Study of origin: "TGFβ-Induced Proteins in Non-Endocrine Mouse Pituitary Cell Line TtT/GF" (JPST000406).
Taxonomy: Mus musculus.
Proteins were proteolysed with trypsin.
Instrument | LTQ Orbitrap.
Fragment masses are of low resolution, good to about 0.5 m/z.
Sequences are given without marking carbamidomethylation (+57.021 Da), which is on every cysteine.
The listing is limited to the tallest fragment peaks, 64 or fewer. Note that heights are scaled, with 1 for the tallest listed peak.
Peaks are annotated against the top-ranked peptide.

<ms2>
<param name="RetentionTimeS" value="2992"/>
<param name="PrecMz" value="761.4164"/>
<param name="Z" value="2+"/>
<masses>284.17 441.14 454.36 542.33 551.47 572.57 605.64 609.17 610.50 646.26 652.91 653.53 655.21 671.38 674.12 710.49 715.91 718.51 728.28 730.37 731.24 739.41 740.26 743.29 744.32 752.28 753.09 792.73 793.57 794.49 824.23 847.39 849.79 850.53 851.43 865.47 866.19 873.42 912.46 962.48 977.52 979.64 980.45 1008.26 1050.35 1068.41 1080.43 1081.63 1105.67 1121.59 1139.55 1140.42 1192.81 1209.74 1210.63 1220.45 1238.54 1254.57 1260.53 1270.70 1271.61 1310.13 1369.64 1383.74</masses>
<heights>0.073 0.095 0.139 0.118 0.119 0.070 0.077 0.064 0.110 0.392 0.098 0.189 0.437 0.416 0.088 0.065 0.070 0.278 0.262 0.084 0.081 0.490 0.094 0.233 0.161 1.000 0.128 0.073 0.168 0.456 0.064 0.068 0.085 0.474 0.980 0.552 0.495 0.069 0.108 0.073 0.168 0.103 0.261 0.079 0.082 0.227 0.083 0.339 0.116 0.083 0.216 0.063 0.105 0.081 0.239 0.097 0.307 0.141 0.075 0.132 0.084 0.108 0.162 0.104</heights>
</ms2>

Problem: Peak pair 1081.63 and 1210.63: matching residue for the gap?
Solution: The peaks are 129.00 apart, matching glutamate (E) with residue mass 129.04.

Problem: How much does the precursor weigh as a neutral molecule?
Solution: Using (m/z − 1.00728) × 2, the mass is 1520.818 Da.

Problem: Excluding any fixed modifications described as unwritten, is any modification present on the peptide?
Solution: Yes. Reportable: oxidation on P8 and a heavy SILAC label on K15.

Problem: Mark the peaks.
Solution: 454.36 = y4, 610.50 = y6 +GV, 794.49 = y8 +P[Oxidation]A, 851.43 = y9 +G, 980.45 = y10 +E, 1081.63 = y11 +T, 1210.63 = y12 +E, 605.64 = y12²⁺, 655.21 = y13²⁺ +V, 441.14 = b4, 542.33 = b5 +T, 671.38 = b6 +E, 728.28 = b7 +G, 912.46 = b9 +P[Oxidation]A, 1068.41 = b11 +GV, 1139.55 = b12 +A, 1238.54 = b13 +V, 1369.64 = b14 +M, 962.48 = y10-H2O, 710.49 = b7-H2O, 1121.59 = b12-H2O, 752.28 = p-H2O²⁺, 1140.42 = b12 13C

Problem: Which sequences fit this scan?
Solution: VLVETEGP[Oxidation]AGVAVMK[Label:13C(6)]
Confidence in the match: 0.99

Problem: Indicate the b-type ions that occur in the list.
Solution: b4, b5, b6, b7, b9, b11, b12, b13 and b14.